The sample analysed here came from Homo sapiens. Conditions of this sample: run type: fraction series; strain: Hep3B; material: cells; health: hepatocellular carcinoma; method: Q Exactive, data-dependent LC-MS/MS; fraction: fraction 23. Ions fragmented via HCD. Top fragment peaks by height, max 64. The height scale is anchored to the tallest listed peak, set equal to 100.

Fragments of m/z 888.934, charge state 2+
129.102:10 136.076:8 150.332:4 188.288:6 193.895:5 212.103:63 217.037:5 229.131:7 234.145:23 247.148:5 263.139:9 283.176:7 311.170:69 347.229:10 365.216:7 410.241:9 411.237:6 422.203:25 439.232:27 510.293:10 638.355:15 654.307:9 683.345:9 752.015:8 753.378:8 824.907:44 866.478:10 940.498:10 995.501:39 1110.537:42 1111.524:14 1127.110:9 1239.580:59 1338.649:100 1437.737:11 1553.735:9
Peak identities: [(234.145, "y2"), (347.229, "y3"), (510.293, "y4"), (638.355, "y5"), (753.378, "y6"), (866.478, "y7"), (995.501, "y8"), (1110.537, "y9"), (1239.580, "y10"), (1338.649, "y11"), (1437.737, "y12"), (824.907, "y14^2"), (439.232, "b5"), (129.102, "y1-H2O"), (422.203, "b5-NH3"), (411.237, "a5"), (212.103, "internal PN"), (311.170, "internal PNV"), (410.241, "internal PNVV"), (136.076, "immonium Y")]
Putative peptide: GAPNVVEDEIDQYLSK
Certainty: almost certain, 99%
Modified residues: none; Calculated mass: 1775.8578 Da; Backbone bonds with an ion: 12 of 15; Source protein: Nuclear protein localization protein 4 homolog (NPLOC4, Q8TAT6); Organism: Homo sapiens; Observed mass: 1775.853 Da; Residues the ladder does not order: G1-A2, P3-N4, S15-K16